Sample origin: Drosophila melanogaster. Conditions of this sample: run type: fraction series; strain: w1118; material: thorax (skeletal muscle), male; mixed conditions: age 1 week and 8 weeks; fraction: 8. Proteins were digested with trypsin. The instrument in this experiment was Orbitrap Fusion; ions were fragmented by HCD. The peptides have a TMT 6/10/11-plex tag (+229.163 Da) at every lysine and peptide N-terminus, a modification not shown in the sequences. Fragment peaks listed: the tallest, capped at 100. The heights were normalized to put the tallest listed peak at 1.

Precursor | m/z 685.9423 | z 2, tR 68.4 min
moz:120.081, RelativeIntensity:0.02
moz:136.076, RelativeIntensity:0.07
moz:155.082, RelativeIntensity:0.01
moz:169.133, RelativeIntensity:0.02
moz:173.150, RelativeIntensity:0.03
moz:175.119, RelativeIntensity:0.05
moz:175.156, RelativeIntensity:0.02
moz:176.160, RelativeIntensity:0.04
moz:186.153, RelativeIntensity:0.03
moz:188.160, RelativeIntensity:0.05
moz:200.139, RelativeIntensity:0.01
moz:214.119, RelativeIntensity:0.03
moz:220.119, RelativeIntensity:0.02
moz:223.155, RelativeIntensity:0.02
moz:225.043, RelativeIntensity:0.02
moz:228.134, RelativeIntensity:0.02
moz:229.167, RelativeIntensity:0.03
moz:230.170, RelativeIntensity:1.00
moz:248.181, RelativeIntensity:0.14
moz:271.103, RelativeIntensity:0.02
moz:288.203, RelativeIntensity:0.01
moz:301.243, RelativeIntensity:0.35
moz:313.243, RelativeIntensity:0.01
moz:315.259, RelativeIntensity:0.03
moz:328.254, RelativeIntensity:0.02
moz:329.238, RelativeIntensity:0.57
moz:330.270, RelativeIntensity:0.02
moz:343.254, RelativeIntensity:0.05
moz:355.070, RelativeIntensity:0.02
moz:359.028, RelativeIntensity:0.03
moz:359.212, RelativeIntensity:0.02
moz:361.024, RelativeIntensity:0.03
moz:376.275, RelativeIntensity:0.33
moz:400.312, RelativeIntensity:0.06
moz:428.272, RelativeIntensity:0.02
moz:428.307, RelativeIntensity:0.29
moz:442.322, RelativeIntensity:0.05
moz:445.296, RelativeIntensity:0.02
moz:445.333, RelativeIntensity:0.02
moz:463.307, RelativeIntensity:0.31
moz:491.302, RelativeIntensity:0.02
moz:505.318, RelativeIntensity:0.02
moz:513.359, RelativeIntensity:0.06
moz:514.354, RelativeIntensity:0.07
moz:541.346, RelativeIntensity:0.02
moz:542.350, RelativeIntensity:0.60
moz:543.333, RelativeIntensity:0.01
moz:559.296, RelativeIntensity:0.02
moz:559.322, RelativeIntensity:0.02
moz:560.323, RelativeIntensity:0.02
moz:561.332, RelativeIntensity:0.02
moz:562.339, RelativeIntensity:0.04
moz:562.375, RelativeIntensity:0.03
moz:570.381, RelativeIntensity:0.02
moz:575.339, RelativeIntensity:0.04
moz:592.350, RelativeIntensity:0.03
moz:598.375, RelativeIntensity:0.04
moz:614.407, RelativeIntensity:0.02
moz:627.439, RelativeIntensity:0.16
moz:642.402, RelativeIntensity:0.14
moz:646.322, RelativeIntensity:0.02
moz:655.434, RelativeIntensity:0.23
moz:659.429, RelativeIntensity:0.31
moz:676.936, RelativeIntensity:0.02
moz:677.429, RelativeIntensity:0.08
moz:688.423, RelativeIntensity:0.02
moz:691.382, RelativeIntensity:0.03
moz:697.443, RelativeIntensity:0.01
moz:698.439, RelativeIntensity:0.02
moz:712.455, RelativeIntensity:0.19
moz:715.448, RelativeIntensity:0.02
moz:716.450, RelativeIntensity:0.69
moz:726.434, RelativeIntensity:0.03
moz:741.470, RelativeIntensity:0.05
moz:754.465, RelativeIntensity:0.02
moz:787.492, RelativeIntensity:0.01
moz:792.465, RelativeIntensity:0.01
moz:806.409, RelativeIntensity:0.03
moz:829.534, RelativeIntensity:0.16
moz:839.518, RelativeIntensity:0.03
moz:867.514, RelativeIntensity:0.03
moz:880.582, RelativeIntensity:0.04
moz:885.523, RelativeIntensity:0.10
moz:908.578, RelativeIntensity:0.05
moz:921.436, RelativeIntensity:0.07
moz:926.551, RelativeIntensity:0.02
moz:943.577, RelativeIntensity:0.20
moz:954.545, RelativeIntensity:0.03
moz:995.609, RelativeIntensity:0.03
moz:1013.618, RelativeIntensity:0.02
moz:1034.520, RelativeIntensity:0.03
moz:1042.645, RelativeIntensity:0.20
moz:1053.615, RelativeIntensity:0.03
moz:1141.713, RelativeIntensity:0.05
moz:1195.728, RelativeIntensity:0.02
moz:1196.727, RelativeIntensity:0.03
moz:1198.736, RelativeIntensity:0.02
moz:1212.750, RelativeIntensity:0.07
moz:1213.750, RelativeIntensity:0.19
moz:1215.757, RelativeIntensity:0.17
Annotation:
376.275,y1 +K
463.307,y2 +S
562.375,y3 +V
659.429,y4 +P
716.450,y5 +G
829.534,y6 +I
943.577,y7 +N
1042.645,y8 +V
329.238,b1 +V
428.307,b2 +V
542.350,b3 +N
655.434,b4 +I
712.455,b5 +G
908.578,b7 +PV
995.609,b8 +S
445.296,y2-H2O
642.402,y4-NH3
698.439,y5-H2O
926.551,y7-NH3
301.243,a1
400.312,a2
514.354,a3
627.439,a4
880.582,a7
676.936,parent-H2O++
677.429,parent-NH3++
155.082,int(GP)
200.139,int(NI-CO)
214.119,int(VN)
228.134,int(NI)
230.170,intact tag
Ranked matches: {"VVNIGPVSK": "99%"}
Calculated monoisotopic mass: 1369.8699 Da
Precursor mass error: +0.1 ppm
Cleavages seen: 8 of 8
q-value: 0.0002
Measured neutral mass: 1369.870 Da
Order not fixed by the main ion series: none